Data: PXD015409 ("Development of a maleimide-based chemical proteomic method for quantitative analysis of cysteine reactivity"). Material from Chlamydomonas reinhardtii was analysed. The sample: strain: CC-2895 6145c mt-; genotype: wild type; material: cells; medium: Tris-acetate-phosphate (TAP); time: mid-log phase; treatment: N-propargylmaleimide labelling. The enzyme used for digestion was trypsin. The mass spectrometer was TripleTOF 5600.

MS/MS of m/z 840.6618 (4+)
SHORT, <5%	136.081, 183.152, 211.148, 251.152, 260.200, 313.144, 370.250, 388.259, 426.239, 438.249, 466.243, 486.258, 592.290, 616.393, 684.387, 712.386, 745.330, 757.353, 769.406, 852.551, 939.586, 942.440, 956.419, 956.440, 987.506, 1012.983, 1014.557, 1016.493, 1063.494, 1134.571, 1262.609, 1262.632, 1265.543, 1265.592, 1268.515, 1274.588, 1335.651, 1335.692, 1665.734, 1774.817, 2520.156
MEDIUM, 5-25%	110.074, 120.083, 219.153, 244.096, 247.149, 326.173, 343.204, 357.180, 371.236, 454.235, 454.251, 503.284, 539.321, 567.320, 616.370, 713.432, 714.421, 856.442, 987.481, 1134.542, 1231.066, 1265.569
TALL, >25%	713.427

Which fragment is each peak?
y2 +IK 260.200
y3 +Q 388.259
y4 +D 503.284
y5 +L 616.370
y6 +P 713.427
y9 +DSV 1014.557
y12 +TGY 1335.692
b2 +FV 247.149
b7 712.386
b8 +G 769.406
b9 +S 856.442
b10 +M 987.481
b11 +F 1134.542
b12 +Q 1262.609
b16 1774.817
b17++ +H 956.419
b18++ +L 1012.983
b19++ +T 1063.494
b22++ +GYD 1231.066
b23++ +S 1274.588
y3-H2O 370.250
y3-NH3 371.236
y4-NH3 486.258
b23-H2O++ 1265.543
a2 219.153
a7 684.387
int(PL-CO) 183.152
int(PL) 211.148
int(DQ) 244.096
int(HL) 251.152
int(PLD) 326.173
int(LDQ) 357.180
int(PLDQ) 454.235
int(PLDQI) 567.320
imm(H) 110.074
imm(F) 120.083

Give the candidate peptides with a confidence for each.
#1 FVLSAGHGSMFQYSMMHLTGYDSVPLDQIK	near certain

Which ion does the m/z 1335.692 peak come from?
m/z 1335.692 is identified as y12, representing the last 12 residues (TGYDSVPLDQIK), charge 1+.